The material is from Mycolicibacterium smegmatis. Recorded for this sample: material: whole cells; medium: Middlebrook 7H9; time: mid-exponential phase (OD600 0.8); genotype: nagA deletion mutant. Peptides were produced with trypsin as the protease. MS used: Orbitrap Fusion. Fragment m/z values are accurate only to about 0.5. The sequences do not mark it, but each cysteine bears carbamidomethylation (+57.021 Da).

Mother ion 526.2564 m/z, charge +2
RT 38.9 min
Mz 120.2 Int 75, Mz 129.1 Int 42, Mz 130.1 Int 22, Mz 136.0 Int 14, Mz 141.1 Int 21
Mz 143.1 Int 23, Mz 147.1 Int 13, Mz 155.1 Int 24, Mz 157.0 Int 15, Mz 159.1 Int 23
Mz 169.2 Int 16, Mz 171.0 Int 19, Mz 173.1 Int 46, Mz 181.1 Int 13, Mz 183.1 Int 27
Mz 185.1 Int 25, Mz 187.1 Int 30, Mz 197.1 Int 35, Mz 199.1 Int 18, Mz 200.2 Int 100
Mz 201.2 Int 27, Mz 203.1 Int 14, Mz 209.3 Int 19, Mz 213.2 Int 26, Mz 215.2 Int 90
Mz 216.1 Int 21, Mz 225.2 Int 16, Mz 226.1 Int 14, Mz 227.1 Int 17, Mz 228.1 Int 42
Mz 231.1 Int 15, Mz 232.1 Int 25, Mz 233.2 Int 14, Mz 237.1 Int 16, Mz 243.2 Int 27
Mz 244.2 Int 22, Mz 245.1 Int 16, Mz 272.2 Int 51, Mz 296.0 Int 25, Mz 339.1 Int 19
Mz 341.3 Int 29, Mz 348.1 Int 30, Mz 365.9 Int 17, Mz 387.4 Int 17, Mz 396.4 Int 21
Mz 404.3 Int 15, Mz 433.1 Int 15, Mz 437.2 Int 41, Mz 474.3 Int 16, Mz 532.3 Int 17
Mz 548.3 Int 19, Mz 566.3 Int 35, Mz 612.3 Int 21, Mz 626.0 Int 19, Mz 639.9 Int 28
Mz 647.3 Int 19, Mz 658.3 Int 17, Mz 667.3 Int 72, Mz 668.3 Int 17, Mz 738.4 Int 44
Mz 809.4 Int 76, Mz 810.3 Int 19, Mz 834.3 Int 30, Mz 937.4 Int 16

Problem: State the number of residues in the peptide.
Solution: 9 residues in total.

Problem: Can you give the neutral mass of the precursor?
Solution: 1050.498 Da, from (m/z − 1.00728) × 2.

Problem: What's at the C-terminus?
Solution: Arginine (R)

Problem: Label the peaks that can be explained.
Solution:
ion	m/z
y3	437.2
y4	566.3
y5	667.3
y6	738.4
y7	809.4
b2	243.2
y2-H2O	272.2
y4-H2O	548.3
b2-H2O	225.2
a2	215.2
imm. F	120.2
y5 iso1	668.3
y7 iso1	810.3

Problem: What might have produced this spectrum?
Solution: ELAATEFDR, 99%

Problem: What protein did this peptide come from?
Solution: Ribonuclease Z (rnz, A0R0Z8), residues 255 to 263.